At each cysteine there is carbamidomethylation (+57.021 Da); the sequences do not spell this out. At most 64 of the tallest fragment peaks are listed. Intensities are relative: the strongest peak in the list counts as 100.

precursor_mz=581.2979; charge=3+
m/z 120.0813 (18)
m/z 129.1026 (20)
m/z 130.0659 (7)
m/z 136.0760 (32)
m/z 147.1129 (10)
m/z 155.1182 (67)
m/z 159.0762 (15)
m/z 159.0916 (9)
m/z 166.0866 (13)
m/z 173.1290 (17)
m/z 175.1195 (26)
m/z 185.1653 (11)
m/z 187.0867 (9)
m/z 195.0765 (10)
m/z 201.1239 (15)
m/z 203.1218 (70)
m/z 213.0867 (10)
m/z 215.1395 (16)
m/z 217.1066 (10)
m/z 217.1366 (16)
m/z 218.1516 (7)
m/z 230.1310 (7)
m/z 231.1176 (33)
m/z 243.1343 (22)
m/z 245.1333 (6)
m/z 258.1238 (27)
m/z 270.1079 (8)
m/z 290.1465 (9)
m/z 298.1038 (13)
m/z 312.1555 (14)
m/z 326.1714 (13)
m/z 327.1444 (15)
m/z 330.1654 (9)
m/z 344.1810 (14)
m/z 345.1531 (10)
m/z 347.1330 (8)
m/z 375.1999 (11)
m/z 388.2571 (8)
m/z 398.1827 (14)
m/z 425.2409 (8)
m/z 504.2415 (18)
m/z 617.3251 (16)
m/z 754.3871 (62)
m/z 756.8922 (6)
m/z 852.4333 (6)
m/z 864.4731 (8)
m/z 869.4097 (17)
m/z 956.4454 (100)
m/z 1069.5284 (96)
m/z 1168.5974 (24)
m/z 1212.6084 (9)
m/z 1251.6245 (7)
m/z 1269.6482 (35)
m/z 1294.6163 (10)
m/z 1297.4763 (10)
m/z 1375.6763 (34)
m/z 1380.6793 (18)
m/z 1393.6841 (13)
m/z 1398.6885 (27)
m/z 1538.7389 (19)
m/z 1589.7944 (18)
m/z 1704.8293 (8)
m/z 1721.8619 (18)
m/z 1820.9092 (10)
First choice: VMIETVISDHIEAER
Certainty: firm, 99%
Calculated monoisotopic mass: 1740.8716 Da
Precursor error: +0.1 ppm
Bond coverage: 12 of 14
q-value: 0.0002
Source protein: UDP-glucose 4-epimerase (SMACR_01166, A0A8S8ZHJ5)
Organism: Sordaria macrospora
Observed mass: 1740.872 Da
Order taken from the database: V1-M2, A13-E14
Explained peaks:
173.1290: int TV-CO
175.1195: y1
201.1239: int TV
203.1218: a2
215.1395: int IE-CO
217.1366: int MI-CO
231.1176: b2
243.1343: int IE
245.1333: int MI
312.1555: int ETV-H2O
326.1714: int IET-H2O
330.1654: int ETV
344.1810: int IET
375.1999: y3
504.2415: y4
617.3251: y5
754.3871: y6
869.4097: y7
956.4454: y8
1069.5284: y9
1168.5974: y10
1251.6245: y11-H2O
1269.6482: y11
1380.6793: y12-H2O
1398.6885: y12

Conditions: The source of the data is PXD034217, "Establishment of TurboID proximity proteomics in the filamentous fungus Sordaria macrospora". The sample originates from Sordaria macrospora. The sample: material: mycelium; medium: Sordaria Westergaard's medium with 50 nM biotin and 40 mg/L arginine; time: 4 days growth; treatment: biotin boost 10 µM, 30 min; extract: biotin affinity purification (Strep-Tactin). Enzymatic digestion was performed using trypsin. The mass spectrometer was Q Exactive HF. Fragment peaks have been charge-reduced to 1+ wherever their charge could be determined.